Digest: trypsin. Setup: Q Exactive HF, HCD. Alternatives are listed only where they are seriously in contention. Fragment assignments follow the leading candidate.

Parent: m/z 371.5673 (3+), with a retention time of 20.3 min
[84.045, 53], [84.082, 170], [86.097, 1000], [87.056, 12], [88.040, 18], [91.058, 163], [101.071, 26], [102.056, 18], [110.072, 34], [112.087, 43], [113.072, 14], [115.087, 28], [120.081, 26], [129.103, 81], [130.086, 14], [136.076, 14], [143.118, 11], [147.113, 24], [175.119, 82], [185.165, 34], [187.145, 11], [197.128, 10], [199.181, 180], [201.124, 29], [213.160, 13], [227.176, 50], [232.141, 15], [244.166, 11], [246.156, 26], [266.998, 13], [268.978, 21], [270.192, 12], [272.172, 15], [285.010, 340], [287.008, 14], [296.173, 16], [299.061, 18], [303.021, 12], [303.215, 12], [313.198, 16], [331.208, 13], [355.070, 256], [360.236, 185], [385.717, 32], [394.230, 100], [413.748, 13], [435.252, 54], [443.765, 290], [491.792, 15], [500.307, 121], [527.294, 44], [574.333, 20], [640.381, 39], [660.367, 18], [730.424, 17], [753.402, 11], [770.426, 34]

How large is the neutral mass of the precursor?
1111.680 Da; that is (m/z − 1.00728) times 3.

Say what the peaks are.
- 175.119: y1 +R
- 232.141: y2 +G
- 360.236: y3 +K
- 574.333: y5 +VD
- 394.230: y7(2+) +GR
- 443.765: y8(2+) +V
- 500.307: y9(2+) +L
- 227.176: b2 +LL
- 770.426: y7-NH3
- 385.717: y7-NH3(2+)
- 435.252: y8-NH3(2+)
- 491.792: y9-NH3(2+)
- 199.181: a2
- 185.165: int. LV-CO
- 213.160: int. LV
- 313.198: int. VGR
- 84.082: immonium K-NH3
- 86.097: immonium L/I
- 88.040: immonium D
- 112.087: immonium R-NH3

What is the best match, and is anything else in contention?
{"LLVGRVDKGR": "99%"}

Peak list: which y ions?
y1, y2, y3, y5, y7, y8 and y9.